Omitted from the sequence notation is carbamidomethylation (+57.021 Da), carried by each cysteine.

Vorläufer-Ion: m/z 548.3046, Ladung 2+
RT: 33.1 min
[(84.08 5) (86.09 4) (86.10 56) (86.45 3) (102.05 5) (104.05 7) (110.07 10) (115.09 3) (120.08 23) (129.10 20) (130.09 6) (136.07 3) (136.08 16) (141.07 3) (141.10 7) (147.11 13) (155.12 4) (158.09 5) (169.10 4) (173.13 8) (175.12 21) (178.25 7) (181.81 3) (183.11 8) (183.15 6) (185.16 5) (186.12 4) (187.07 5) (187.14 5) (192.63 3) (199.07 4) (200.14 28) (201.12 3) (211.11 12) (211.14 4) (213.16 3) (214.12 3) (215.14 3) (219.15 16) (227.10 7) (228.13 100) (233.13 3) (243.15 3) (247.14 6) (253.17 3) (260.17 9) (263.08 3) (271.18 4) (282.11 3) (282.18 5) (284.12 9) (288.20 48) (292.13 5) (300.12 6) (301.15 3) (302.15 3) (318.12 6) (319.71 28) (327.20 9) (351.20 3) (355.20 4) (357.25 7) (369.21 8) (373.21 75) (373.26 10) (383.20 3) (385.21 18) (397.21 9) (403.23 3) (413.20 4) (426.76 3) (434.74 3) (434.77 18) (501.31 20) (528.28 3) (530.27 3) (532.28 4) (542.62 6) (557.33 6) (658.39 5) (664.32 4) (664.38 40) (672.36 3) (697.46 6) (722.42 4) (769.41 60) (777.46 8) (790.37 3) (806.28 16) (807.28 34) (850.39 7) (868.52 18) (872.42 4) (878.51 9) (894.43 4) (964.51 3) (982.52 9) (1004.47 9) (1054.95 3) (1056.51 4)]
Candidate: INVPDAIPEK [firm]
Modifications: none; Precursor mass error: -2.3 ppm; Intensity explained: 43%; Bond coverage: 7 of 9; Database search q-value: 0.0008
Fragment ions: 228.13 = b2+ | 373.21 = y3+ | 769.41 = y7+ | 86.10 = immonium L/I | 200.14 = a2+ | 129.10 = y1-H2O+ | 385.21 = y7++ | 147.11 = y1+ | 211.11 = b2-NH3+ | 982.52 = y9+ | 327.20 = b3+ | 284.12 = PDA internal | 397.21 = PDAI internal | 557.33 = y5+ | 130.09 = y1-NH3+ | 84.08 = immonium K-NH3 | 282.18 = AIP internal | 102.05 = immonium E | 355.20 = y3-H2O+ | 672.36 = y6+ | 434.74 = y8++ | 383.20 = VPDA internal | 964.51 = y9-H2O+

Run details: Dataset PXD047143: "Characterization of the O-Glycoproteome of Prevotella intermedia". The material is from Prevotella intermedia ATCC 25611 = DSM 20706. Sample details: strain: ATCC 25611. Digestion was done with trypsin. Acquisition: HCD on Orbitrap Fusion Lumos.